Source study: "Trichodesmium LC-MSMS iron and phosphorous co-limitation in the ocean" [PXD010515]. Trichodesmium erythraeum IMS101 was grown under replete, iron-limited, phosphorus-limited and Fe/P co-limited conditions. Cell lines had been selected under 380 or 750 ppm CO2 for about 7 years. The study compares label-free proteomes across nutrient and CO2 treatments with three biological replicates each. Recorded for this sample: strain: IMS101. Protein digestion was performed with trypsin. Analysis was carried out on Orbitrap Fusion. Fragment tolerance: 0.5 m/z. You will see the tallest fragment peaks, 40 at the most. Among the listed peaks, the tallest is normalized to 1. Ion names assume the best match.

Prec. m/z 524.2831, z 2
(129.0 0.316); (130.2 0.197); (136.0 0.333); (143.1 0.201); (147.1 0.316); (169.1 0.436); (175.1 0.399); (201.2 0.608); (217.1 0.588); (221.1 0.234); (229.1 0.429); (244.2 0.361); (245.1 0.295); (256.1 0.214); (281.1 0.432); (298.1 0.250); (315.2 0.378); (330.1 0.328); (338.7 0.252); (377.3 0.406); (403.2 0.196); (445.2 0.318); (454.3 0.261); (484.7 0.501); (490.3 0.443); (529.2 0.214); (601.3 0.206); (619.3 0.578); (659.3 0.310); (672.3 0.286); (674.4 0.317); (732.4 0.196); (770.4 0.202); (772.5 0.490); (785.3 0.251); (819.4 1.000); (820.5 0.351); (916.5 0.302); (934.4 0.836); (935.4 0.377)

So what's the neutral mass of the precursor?
Multiplying (m/z − 1.00728) by 2 gives a neutral mass of 1046.552 Da.

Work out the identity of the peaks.
y1 (147.1), y3 (377.3), y4 (490.3), y5 (619.3), y6 (732.4), y7 (819.4), y8 (934.4), b2 (229.1), b7 (772.5), y5-H2O (601.3), b3-H2O (298.1), a2 (201.2), y7 isotope (820.5), y8 isotope (935.4)

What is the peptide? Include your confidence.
{"IDSLELTEK": "99%"}

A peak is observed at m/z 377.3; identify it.
m/z 377.3 corresponds to y3, i.e. the last 3 residues (TEK), charge 1+.